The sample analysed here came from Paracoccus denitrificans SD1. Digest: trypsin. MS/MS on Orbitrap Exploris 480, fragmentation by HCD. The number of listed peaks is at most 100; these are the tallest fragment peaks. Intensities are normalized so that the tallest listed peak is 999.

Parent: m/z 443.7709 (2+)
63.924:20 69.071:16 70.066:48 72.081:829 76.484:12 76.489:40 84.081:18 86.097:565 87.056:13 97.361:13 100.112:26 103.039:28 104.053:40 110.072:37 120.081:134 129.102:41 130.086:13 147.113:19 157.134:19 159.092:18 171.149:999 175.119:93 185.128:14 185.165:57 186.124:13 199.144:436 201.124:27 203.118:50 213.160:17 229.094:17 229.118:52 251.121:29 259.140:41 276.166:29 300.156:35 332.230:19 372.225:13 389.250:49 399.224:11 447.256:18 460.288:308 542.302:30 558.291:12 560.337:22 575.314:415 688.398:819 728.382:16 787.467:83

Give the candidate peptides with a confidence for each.
VVIDAITR
ID confidence: near certain, 99%

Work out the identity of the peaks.
72.081: imm(V) | 86.097: imm(L/I) | 157.134: internal-AI-CO | 171.149: a2+ | 175.119: y1+ | 185.128: internal-AI | 185.165: internal-VI-CO | 199.144: b2+ | 201.124: internal-ID-CO | 213.160: internal-VI | 229.118: internal-ID | 259.140: y2-NH3+ | 276.166: y2+ | 300.156: internal-IDA | 372.225: y3-NH3+ | 389.250: y3+ | 399.224: internal-VIDA | 460.288: y4+ | 558.291: y5-NH3+ | 575.314: y5+ | 688.398: y6+ | 787.467: y7+